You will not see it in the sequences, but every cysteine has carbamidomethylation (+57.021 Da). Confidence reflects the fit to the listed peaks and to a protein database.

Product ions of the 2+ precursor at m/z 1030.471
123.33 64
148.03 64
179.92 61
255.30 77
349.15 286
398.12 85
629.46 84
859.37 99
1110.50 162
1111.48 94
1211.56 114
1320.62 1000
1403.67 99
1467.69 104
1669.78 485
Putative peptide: FSNMLM[Oxidation]PIFDEAADEVSK, 0.40 or FSNM[Oxidation]LMPIFDEAADEVSK, 0.15 or something unlisted, 0.45
Same sequence; the site is what is uncertain.
Precursor neutral mass: 2058.927 Da
Annotation (first sequence): 349.15 -> b(3); 1110.50 -> y(10); 1320.62 -> y(12); 1403.67 -> y(13)-CH4SO; 1467.69 -> y(13)

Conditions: The study's record names Spodoptera frugiperda and Trichoplusia ni. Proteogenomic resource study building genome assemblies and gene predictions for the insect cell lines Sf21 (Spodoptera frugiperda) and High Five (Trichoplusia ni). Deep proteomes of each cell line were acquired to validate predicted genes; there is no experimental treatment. Experimental condition: strain: High Five; material: cells; extract: tryptic peptides, high pH reversed-phase prefractionated; method: MaxQuant Andromeda peak list, HCD FTMS. The sample was digested using trypsin. Fragments with a clear isotope pattern were recalculated as singly charged ions.